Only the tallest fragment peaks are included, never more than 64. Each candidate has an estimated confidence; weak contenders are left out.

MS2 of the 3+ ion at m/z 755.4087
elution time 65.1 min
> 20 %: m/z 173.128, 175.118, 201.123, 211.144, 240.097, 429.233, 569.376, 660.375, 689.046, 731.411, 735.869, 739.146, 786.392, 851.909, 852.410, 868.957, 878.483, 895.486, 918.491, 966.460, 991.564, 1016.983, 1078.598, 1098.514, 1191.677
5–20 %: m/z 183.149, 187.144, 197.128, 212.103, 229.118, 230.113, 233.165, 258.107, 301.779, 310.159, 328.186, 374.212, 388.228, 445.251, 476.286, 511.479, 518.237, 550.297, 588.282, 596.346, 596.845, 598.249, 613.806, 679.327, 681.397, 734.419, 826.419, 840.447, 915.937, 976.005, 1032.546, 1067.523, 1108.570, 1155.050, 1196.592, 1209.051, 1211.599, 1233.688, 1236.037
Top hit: TVLDVGC(cam)GTGILSIFASKAGAAR
Probability correct: 0.99
Molecular formula: C98H166N28O31S
Theoretical neutral mass: 2263.1995 Da
Precursor error: +2.1 ppm
Intensity explained: 48%
Bonds covered: 15 of 22
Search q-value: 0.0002
Source protein: type I protein arginine methyltransferase (Art3, Q9VFB3)
Position in protein: 246-268
Protein's organism: Drosophila melanogaster
Observed mass: 2263.204 Da
Assigned peaks: 173.128 is a2 | 201.123 is b2 | 868.957 is y18^2+ | 1078.598 is y11 | 878.483 is y9 | 1191.677 is y12 | 918.491 is y19^2+ | 731.411 is y8 | 175.118 is y1 | 429.233 is b4 | 660.375 is y7 | 991.564 is y10 | 1032.546 is y21^2+ | 681.397 is y14^2+ | 229.118 is internal LD | 976.005 is y20^2+ | 328.186 is internal VLD | 596.845 is y12^2+ M+1 | 840.447 is y17^2+ | 596.346 is y12^2+ | 445.251 is y5 | 374.212 is y4

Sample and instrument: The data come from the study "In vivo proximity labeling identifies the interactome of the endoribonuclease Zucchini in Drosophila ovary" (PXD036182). The sample analysed here came from Drosophila melanogaster. Experimental condition: material: ovary; extract: streptavidin-enriched biotinylated peptides. Cleaved with trypsin. The instrument in this experiment was Orbitrap Eclipse; ions were fragmented by HCD.